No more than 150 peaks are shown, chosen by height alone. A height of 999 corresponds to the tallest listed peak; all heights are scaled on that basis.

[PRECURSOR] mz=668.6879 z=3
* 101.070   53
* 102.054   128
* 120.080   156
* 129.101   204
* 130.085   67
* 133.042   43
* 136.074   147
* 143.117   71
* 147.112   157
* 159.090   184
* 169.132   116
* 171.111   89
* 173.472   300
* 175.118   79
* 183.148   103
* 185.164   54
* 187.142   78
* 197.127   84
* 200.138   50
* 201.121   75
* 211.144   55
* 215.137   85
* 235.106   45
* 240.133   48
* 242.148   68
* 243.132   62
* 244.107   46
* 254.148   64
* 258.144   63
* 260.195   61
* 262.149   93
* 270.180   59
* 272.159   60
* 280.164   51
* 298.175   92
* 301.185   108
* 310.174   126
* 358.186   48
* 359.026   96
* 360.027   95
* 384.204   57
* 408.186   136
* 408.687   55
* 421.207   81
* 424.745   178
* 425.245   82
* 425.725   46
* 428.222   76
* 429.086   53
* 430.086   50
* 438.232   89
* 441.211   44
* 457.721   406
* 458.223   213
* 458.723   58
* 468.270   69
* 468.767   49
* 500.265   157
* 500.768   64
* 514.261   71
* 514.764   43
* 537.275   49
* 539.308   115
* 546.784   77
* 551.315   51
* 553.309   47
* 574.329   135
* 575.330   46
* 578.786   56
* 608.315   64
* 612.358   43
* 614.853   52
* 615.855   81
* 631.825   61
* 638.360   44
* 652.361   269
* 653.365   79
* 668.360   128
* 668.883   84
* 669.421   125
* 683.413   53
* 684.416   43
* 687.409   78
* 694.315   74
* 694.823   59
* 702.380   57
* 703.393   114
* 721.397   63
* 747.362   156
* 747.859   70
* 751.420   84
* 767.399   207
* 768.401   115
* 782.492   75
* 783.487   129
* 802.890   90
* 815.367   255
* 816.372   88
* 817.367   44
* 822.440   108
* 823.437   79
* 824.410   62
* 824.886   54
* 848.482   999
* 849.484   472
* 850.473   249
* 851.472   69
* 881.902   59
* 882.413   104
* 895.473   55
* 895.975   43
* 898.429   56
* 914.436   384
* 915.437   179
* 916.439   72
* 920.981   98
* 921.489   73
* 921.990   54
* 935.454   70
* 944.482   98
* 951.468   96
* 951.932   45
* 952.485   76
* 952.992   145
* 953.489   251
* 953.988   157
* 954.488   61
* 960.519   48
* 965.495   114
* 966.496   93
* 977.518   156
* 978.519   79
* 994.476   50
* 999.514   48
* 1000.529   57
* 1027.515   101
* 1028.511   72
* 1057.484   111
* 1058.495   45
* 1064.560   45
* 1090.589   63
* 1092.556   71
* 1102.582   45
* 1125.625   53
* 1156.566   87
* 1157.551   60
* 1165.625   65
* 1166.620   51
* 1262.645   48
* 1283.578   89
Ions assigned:
147.112: y1 +K
310.174: y2 +Y
438.232: y3 +Q
551.315: y4 +L
652.361: y5 +T
848.482: y7 +PV
424.745: y7²⁺
977.518: y8 +E
895.473: y15²⁺
952.992: y16²⁺ +N(deam)
428.222: b4
638.360: b6 +PL
767.399: b7 +E
384.204: b7²⁺
914.436: b8 +M(ox)
457.721: b8²⁺
1027.515: b9 +I
514.261: b9²⁺
1156.566: b10 +E
578.786: b10²⁺
129.101: y1-H2O
130.085: y1-NH3
421.207: y3-NH3
944.482: y16-NH3²⁺
1092.556: b10-CH4SO
280.164: PVT-H2O internal
298.175: PVT internal
702.380: PVTLQY internal
101.070: imm Q
102.054: imm E
136.074: imm Y
425.245: y7²⁺ 13C
458.223: b8²⁺ 13C
458.723: b8²⁺ 13C2
514.764: b9²⁺ 13C
653.365: y5 13C
768.401: b7 13C
849.484: y7 13C
895.975: y15²⁺ 13C
915.437: b8 13C
916.439: b8 13C2
953.489: y16²⁺ 13C
953.988: y16²⁺ 13C2
954.488: y16²⁺ 13C3
978.519: y8 13C
1028.511: b9 13C
Likeliest peptide: VN(deam)GRPLEM(ox)IEPVTLQYK
Estimated confidence: 0.98
Mods: deamidation on N2 and oxidation on M8
Chemical formula: C89H146N22O28S
Calculated mass: 2003.0398 Da
Matched intensity: 45%
Bonds covered: 13 of 16
Precursor neutral mass: 2003.042 Da
Order not shown by the fragments: G3-R4, P5-L6, P11-V12

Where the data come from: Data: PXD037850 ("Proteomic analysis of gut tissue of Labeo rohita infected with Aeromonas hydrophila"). The material is from Labeo rohita. Recorded for this sample: material: intestine tissue; treatment: vehicle (PBS injection); time: 48 hours post infection. Proteolytic enzyme: trypsin. These are HCD spectra acquired on Orbitrap Fusion.